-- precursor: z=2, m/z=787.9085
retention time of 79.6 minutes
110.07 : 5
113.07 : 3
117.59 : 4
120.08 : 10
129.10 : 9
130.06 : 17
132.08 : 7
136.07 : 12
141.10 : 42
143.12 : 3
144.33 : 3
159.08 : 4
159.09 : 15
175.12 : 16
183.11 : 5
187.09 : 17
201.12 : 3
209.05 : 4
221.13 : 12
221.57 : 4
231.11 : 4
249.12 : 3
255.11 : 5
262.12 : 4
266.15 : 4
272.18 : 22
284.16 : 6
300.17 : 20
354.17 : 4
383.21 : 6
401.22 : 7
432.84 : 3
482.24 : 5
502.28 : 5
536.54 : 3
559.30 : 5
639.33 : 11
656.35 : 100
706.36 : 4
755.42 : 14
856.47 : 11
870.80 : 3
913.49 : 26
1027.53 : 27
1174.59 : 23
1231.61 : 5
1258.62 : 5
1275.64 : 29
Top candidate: LWNIERGETAVMR
Conf.: 90%
Chemical formula: C68H111N21O20S
Theoretical neutral mass: 1573.8035 Da
Error: -0.7 ppm
Explained intensity: 39%
Backbone bonds with an ion: 4 of 12
Organism: Nitrospira moscoviensis
Observed mass: 1573.802 Da
Ions assigned:
  175.12 y1
  706.36 y6
  1275.64 y11
  300.17 b2
  656.35 b5
  559.30 y5-H2O
  1258.62 y11-NH3
  272.18 a2
  159.09 Imm-W

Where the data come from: The sample derives from Nitrospira moscoviensis. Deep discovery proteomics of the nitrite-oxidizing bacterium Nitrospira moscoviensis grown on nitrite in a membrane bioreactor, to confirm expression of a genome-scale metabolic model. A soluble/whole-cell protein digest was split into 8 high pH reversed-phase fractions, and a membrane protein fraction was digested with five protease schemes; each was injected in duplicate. Sample conditions: run type: fraction series; strain: M-1; genome: NZ_CP011801.1; material: cells; medium: NOB mineral salts medium with nitrite; setting: membrane bioreactor, steady state; extract: soluble protein fraction, high pH reversed-phase fractionated; fraction: high pH fraction 8. The protein sample was treated with trypsin for digestion. The spectra were recorded on Q Exactive.